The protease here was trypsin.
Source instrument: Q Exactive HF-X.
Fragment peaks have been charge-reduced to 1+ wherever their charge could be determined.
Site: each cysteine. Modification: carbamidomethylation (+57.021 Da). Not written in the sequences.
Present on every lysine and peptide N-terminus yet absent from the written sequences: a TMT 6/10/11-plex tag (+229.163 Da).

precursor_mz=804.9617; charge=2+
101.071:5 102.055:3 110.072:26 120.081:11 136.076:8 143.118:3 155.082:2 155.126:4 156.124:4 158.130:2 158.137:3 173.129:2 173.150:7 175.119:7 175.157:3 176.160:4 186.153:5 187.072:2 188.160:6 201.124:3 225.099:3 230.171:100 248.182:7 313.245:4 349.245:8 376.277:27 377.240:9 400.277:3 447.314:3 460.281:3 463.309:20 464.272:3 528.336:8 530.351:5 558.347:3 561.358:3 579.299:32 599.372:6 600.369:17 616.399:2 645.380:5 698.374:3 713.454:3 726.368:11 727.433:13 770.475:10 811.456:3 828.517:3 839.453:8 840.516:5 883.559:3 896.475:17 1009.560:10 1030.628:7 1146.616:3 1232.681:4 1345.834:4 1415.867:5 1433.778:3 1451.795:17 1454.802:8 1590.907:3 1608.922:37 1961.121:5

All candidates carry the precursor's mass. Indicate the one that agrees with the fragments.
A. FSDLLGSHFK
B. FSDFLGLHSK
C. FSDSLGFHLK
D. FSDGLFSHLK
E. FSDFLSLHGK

B. Matched b and y fragment ions: 6 for A, 16 for B, 6 for C, 8 for D and 10 for E.

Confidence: near certain, 99%
Peak labels:
110.072	Imm-H
120.081	Imm-F
225.099	HS internal
230.171	whole tag
349.245	a1
376.277	y1
377.240	b1
463.309	y2
464.272	b2
579.299	b3
600.369	y3
698.374	a4
713.454	y4
726.368	b4
770.475	y5
811.456	a5
839.453	b5
883.559	y6
896.475	b6
1009.560	b7
1030.628	y7
1146.616	b8
1232.681	y9
1608.922	parent